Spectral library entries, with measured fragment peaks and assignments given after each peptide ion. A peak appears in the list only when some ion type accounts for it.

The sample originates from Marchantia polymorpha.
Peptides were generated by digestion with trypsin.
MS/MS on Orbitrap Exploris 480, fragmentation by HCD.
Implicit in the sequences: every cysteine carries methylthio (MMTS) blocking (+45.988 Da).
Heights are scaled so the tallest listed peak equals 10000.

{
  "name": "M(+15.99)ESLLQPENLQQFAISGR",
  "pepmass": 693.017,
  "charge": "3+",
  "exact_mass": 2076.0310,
  "mz": [120.081, 175.118, 199.107, 227.103, 249.091, 276.134, 277.085, 302.146, 319.172, 341.147, 346.106, 364.117, 432.258, 449.208, 454.230, 459.193, 477.201, 503.293, 590.285, 650.362, 680.351, 718.344, 778.417, 889.451, 906.479, 1133.604, 1359.707],
  "rel": [2726, 2239, 2511, 3149, 1558, 1287, 5076, 1392, 4660, 6253, 1376, 2149, 3240, 1334, 2497, 2804, 3157, 5421, 5319, 10000, 1757, 1586, 7693, 1614, 8479, 2632, 1800],
  "annotation": ["imm F", "y1", "PE-CO internal", "PE internal", "a2", "QF internal", "b2", "y3-NH3", "y3", "PEN internal", "b3-H2O", "b3", "y4", "a4", "PENL internal", "b4-H2O", "b4", "y5", "b5", "y6", "y12++", "b6", "y7", "y8-NH3", "y8", "y10", "y12"]
}
Confidence: 0.99

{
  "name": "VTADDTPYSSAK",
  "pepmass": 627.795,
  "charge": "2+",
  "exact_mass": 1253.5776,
  "mz": [129.102, 130.086, 136.076, 145.097, 147.112, 155.081, 159.076, 173.092, 173.128, 183.113, 187.071, 189.087, 200.139, 201.123, 217.081, 218.149, 233.128, 254.149, 261.123, 288.119, 302.099, 305.181, 330.145, 332.108, 348.156, 387.187, 392.213, 403.145, 435.187, 506.223, 555.275, 634.318, 652.329, 735.367, 753.372, 850.388, 868.403, 965.420, 983.430, 1036.455, 1054.467, 1137.506, 1155.514],
  "rel": [1012, 508, 454, 3267, 1055, 427, 484, 2617, 9634, 5015, 751, 286, 449, 5298, 368, 590, 436, 1750, 611, 1072, 615, 1322, 435, 439, 862, 434, 2556, 1224, 369, 534, 661, 448, 9756, 526, 3416, 550, 3174, 789, 6167, 1226, 10000, 735, 3315],
  "annotation": ["y1-H2O", "y1-NH3", "imm Y", "TA-CO internal", "y1", "TA-H2O internal", "SA internal", "TA internal", "a2", "b2-H2O", "AD internal", "DT-CO internal", "y2-H2O", "b2", "DT internal", "y2", "PY-CO internal", "b3-H2O", "PY internal", "TAD internal", "ADD internal", "y3", "PYS-H2O internal", "DDT internal", "PYS internal", "b4", "y4", "TADD internal", "PYSS internal", "PYSSA internal", "y5", "y6-H2O", "y6", "y7-H2O", "y7", "y8-H2O", "y8", "y9-H2O", "y9", "y10-H2O", "y10", "y11-H2O", "y11"]
}
Confidence: 0.99

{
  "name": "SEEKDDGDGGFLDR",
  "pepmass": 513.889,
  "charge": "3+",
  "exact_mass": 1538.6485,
  "mz": [120.081, 158.092, 175.119, 189.087, 217.082, 230.077, 273.119, 275.653, 290.145, 403.229, 550.297, 597.772, 607.319, 664.340, 779.367, 836.390, 951.415, 1048.437, 1066.442],
  "rel": [10000, 947, 6398, 6474, 3179, 3202, 1133, 1175, 3494, 9358, 3535, 613, 2663, 5006, 825, 1058, 721, 659, 1855],
  "annotation": ["imm F", "y1-NH3", "y1", "a2", "b2", "GDG internal", "y2-NH3", "y4++", "y2", "y3", "y4", "y11++", "y5", "y6", "y7", "y8", "y9", "y10-H2O", "y10"]
}
Confidence: 0.99

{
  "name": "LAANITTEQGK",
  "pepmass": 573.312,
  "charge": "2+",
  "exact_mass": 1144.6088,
  "mz": [129.102, 130.086, 147.113, 157.133, 185.128, 204.133, 256.164, 257.124, 299.170, 315.165, 332.192, 341.144, 342.212, 359.156, 370.208, 461.233, 562.282, 663.329, 776.411, 890.459, 961.492, 1032.530],
  "rel": [10000, 5152, 6025, 7876, 7380, 1053, 1410, 1415, 904, 1633, 2245, 887, 858, 1572, 2280, 1389, 4090, 8660, 3105, 2733, 3731, 1656],
  "annotation": ["y1-H2O", "y1-NH3", "y1", "a2", "b2", "y2", "b3", "AAN internal", "ANI internal", "y3-NH3", "y3", "TEQ-H2O internal", "a4", "TEQ internal", "b4", "y4", "y5", "y6", "y7", "y8", "y9", "y10"]
}
Confidence: 0.99

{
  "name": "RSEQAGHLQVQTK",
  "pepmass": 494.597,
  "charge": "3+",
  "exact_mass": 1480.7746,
  "mz": [129.102, 130.086, 147.112, 248.160, 356.191, 358.208, 383.683, 427.248, 440.225, 473.246, 501.241, 504.254, 553.788, 572.277, 603.344, 629.300, 716.428, 766.358, 879.443, 910.505],
  "rel": [9990, 2764, 4863, 2500, 1196, 927, 6973, 1738, 2791, 10000, 927, 9033, 2834, 1003, 1670, 6650, 2622, 3071, 843, 943],
  "annotation": ["y1-H2O", "y1-NH3", "y1", "y2", "QVQ internal", "y3-H2O", "b7++", "y7++", "b8++", "a4", "b4", "b9++", "b10++", "b5", "y5", "b6", "y6", "b7", "b8", "y8"]
}
Confidence: 0.99